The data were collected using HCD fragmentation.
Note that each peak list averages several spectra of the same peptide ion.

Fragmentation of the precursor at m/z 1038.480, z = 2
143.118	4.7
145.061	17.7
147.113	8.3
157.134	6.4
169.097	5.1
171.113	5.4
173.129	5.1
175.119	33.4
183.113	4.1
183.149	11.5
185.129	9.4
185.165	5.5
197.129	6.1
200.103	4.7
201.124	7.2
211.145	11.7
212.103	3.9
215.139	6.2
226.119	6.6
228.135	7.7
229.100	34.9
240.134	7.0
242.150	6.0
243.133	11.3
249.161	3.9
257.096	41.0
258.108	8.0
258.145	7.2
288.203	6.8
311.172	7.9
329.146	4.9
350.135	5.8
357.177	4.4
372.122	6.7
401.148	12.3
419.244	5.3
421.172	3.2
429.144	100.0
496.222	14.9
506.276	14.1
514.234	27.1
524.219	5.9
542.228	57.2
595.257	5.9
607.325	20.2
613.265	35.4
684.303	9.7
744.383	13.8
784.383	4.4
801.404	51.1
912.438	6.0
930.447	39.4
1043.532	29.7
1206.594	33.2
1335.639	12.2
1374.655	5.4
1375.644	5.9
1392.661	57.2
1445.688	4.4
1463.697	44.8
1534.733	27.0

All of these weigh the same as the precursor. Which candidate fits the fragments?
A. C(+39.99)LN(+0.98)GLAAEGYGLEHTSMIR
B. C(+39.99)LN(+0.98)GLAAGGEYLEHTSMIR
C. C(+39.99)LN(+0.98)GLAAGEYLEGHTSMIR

C: C(+39.99)LN(+0.98)GLAAGEYLEGHTSMIR.

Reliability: 0.99
Annotated peaks: 143.118 = internal GL-28, 157.134 = internal LA-28, 171.113 = internal GL, 175.119 = y1, 185.129 = internal LA, 200.103 = internal AAG, 215.139 = internal LE-28, 229.100 = a2, 242.150 = internal GLA, 243.133 = internal LE, 257.096 = b2, 258.108 = internal AGE, 288.203 = y2, 329.146 = internal AAGE, 350.135 = internal GEY, 357.177 = internal N(+0.98)GLA, 372.122 = b3, 401.148 = a4, 419.244 = y3, 421.172 = internal AGEY, 429.144 = b4, 506.276 = y4, 514.234 = a5, 524.219 = b5-18, 542.228 = b5, 595.257 = b6-18, 607.325 = y5, 613.265 = b6, 684.303 = b7, 744.383 = y6, 784.383 = y7-17, 801.404 = y7, 912.438 = y8-18, 930.447 = y8, 1043.532 = y9, 1206.594 = y10, 1335.639 = y11, 1374.655 = y12-18, 1375.644 = y12-17, 1392.661 = y12, 1445.688 = y13-18, 1463.697 = y13, 1534.733 = y14